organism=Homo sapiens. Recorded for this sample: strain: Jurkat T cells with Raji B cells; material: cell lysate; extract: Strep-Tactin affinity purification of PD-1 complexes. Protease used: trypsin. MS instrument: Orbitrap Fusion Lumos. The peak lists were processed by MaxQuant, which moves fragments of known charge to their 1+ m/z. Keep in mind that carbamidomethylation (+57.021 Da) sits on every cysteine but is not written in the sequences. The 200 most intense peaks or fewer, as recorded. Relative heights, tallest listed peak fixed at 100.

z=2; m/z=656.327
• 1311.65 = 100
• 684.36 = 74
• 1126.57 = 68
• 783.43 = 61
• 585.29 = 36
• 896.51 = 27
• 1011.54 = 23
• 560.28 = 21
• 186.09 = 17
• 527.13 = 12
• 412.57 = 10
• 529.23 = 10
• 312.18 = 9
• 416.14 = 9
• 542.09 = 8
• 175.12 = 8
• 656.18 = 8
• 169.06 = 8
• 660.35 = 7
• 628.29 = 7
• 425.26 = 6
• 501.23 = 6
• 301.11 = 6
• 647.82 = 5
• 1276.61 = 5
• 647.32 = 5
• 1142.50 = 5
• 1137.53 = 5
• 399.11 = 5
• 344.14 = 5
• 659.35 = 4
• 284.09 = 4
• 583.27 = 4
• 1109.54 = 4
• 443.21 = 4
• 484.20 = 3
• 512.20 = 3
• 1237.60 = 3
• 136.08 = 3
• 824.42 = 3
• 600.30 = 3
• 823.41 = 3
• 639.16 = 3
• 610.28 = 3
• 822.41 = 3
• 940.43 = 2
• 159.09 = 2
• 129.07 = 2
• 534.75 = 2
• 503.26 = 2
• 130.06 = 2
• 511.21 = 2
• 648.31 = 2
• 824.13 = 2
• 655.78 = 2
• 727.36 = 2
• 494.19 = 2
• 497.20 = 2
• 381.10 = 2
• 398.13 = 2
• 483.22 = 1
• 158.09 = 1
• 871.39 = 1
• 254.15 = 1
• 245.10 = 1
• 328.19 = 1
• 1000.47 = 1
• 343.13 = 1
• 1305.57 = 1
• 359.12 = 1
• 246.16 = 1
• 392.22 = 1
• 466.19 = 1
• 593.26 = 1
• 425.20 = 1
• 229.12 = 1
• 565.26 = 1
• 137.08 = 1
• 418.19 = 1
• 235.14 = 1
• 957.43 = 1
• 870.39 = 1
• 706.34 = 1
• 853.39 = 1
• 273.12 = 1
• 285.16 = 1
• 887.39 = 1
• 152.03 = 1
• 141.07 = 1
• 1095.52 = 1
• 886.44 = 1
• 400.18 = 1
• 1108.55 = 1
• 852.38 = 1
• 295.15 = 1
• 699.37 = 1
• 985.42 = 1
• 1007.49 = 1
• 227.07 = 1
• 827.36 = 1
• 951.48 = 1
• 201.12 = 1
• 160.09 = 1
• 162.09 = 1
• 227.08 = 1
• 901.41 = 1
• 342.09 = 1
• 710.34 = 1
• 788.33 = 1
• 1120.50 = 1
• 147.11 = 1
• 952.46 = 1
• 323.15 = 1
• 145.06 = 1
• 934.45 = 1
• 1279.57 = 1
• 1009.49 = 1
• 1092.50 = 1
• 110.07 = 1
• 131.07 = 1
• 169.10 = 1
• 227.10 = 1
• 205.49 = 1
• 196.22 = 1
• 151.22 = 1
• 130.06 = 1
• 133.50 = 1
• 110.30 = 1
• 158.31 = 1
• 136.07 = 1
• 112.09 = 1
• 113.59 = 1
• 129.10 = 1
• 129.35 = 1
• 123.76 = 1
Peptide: GQDDLVVCLHR
ID confidence: near certain
Calculated monoisotopic mass: 1310.6401 Da; Matched intensity: 77%; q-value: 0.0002; Protein: Unconventional myosin-Ig (MYO1G, B0I1T2); Species: Homo sapiens
Ion assignments: 175.12 y(1), 312.18 y(2), 425.26 y(3), 585.29 y(4), 684.36 y(5), 783.43 y(6), 392.22 y(6)(2+), 896.51 y(7), 1011.54 y(8), 1126.57 y(9), 186.09 b(2), 301.11 b(3), 416.14 b(4), 529.23 b(5), 628.29 b(6), 727.36 b(7), 887.39 b(8), 1000.47 b(9), 1137.53 b(10), 295.15 y(2)-NH3, 1108.55 y(9)-H2O, 1109.54 y(9)-NH3, 1237.60 y(10)-NH3, 169.06 b(2)-NH3, 284.09 b(3)-NH3, 398.13 b(4)-H2O, 399.11 b(4)-NH3, 511.21 b(5)-H2O, 512.20 b(5)-NH3, 610.28 b(6)-H2O, 710.34 b(7)-NH3, 1120.50 b(10)-NH3, 158.09 a(2), 273.12 a(3), 501.23 a(5), 600.30 a(6), 699.37 a(7), 647.32 parent-H2O(2+), 647.82 parent-NH3(2+), 1311.65 parent, 201.12 int. DL-CO, 229.12 int. DL, 328.19 int. DLV, 344.14 int. DDL, 359.12 int. QDD, 443.21 int. DDLV, 110.07 H immonium, 112.09 R-NH3 immonium